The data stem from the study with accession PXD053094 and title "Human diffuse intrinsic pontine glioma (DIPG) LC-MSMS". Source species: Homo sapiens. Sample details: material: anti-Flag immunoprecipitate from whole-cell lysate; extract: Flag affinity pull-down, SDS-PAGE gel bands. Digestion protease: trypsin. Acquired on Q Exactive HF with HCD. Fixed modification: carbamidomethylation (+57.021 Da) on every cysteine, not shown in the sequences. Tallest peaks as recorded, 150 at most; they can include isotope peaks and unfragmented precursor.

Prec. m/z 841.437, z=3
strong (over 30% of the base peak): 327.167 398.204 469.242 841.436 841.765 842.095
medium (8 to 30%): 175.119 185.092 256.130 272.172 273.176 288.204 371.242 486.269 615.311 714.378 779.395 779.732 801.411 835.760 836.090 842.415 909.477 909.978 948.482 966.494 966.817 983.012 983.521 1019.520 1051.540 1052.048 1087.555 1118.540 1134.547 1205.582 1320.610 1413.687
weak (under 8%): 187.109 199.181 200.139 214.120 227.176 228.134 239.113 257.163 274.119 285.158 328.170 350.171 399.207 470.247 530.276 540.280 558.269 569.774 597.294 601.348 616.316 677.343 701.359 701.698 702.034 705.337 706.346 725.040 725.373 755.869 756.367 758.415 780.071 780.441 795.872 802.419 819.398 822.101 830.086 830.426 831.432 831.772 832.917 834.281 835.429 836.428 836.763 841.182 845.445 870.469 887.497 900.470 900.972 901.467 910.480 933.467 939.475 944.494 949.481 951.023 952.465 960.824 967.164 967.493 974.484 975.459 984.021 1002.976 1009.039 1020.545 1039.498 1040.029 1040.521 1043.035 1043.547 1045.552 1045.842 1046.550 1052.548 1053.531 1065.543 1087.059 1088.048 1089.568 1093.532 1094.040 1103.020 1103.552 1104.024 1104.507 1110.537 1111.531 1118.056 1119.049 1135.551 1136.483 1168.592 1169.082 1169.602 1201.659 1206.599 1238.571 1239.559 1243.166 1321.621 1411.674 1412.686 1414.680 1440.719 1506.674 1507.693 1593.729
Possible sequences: {"SVYAHFPINVVIQENGSLVEIR, carrying a potassium ion in place of a proton (+37.956 Da) at an undetermined site": "40%"}
Precursor neutral mass: 2521.289 Da
Fragment annotation: 175.119 = y1, 187.109 = b2, 288.204 = y2, 350.171 = b3, 530.276 = a5, 558.269 = b5, 677.343 = a6, 705.337 = b6, 706.346 = b6 13C, 725.040 = y19+++, 725.373 = y19+++ 13C, 779.395 = y20+++, 779.732 = y20+++ 13C, 780.071 = y20+++ 13C2, 835.429 = precursor-H2O+++, 835.760 = precursor-H2O+++ 13C, 836.090 = precursor-H2O+++ 13C2, 836.428 = precursor-H2O+++ 13C3, 841.436 = precursor+++, 841.765 = precursor+++ 13C, 842.095 = precursor+++ 13C2, 870.469 = y8-NH3, 887.497 = y8, 900.470 = y16-H2O++, 900.972 = y16-NH3++, 901.467 = y16-NH3++ 13C, 909.477 = y16++, 909.978 = y16++ 13C, 910.480 = y16++ 13C2, 974.484 = y17-NH3++, 983.012 = y17++, 983.521 = y17++ 13C, 984.021 = y17++ 13C2, 1043.035 = y18-NH3++, 1051.540 = y18++, 1052.048 = y18++ 13C, 1052.548 = y18++ 13C2, 1053.531 = b19++, 1087.059 = y19++, 1087.555 = y19++ 13C, 1088.048 = y19++ 13C2, 1118.056 = b20++, 1168.592 = y20++